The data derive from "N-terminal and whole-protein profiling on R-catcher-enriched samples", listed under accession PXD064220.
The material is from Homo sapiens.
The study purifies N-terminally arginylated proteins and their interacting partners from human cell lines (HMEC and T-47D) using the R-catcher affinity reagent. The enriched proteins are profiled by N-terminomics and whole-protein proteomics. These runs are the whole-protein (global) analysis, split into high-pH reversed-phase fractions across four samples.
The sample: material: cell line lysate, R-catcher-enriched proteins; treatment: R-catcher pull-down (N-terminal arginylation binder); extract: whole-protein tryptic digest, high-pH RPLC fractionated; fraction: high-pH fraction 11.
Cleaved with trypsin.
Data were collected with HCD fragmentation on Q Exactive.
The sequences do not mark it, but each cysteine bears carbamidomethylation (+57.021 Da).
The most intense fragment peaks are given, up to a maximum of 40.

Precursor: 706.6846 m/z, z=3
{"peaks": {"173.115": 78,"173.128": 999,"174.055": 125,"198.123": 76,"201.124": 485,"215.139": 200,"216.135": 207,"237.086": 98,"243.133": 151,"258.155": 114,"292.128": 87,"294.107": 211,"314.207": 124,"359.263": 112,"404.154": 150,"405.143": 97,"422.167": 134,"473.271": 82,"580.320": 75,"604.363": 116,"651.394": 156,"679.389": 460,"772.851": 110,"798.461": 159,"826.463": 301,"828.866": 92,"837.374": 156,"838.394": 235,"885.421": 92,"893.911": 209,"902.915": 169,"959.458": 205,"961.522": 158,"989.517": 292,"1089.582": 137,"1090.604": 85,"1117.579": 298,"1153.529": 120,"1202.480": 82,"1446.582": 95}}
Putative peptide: SLLEGQEDHYN(deam)NLSASKVL
Chance of being right: 40%
Could also be: SLLEGQEDHYNN(deam)LSASKVL (prob. 35%); SLLEGQ(deam)EDHYNNLSASKVL (prob. 10%)
The doubt is over which residue is modified.
From protein: Keratin, type I cytoskeletal 19 (KRT19, P08727)
Residues: 382-400
Taxon: Homo sapiens
Observed mass: 2117.032 Da
Ions assigned under the best match:
a2 173.128
b2 201.124
y4-NH3^2+ 215.139
b3 314.207
y3 359.263
y6 604.363
y15^2+ 838.394
y16-H2O^2+ 893.911
y16^2+ 902.915
y17^2+ 959.458